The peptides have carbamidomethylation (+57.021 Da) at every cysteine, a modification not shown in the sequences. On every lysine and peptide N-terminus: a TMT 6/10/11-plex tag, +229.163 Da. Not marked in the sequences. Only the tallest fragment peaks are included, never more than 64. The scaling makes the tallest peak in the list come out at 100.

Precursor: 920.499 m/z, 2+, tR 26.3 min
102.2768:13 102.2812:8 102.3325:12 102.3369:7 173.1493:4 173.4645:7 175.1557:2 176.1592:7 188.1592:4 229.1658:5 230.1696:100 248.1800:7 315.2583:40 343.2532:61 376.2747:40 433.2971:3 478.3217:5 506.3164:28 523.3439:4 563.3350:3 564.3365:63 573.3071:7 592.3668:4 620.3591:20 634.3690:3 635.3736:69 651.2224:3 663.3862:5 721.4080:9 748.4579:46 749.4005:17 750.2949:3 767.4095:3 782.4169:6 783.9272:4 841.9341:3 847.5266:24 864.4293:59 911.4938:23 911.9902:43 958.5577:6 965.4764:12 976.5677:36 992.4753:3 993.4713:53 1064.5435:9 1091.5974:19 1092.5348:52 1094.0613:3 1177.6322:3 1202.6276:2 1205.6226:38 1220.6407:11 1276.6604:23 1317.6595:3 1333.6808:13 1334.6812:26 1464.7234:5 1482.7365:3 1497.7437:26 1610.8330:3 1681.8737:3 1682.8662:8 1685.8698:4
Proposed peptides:
  IYNEDEVIAGMK - 0.99
PTMs: only the fixed ones | Formula: C76[13C]8H136N16[15N]2O25S | Theoretical neutral mass: 1838.9854 Da | Bond coverage: 11 of 11 | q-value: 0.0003 | Observed mass: 1838.983 Da | Order taken from the database: none
Labelled peaks: 376.2747 [y1], 564.3365 [y3], 635.3736 [y4], 748.4579 [y5], 847.5266 [y6], 976.5677 [y7], 1091.5974 [y8], 1220.6407 [y9], 1334.6812 [y10], 1497.7437 [y11], 343.2532 [b1], 506.3164 [b2], 620.3591 [b3], 749.4005 [b4], 864.4293 [b5], 993.4713 [b6], 1092.5348 [b7], 1205.6226 [b8], 1276.6604 [b9], 1333.6808 [b10], 1464.7234 [b11], 958.5577 [y7-H2O], 1202.6276 [y9-H2O], 1317.6595 [y10-NH3], 315.2583 [a1], 478.3217 [a2], 592.3668 [a3], 721.4080 [a4], 965.4764 [a6], 1064.5435 [a7], 1177.6322 [a8], 911.4938 [parent-H2O^2+], 911.9902 [parent-NH3^2+], 230.1696 [cleaved tag]

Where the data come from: Material from Thermochaetoides thermophila was analysed. The sample: strain: CGMCC 3.17990; material: mycelium; medium: CCM medium; time: 3 days growth; temperature: 30, 50 and 55 °C mixed in one TMT set; fraction: 12. Enzyme: trypsin. Spectra from Q Exactive Plus, fragmentation method HCD.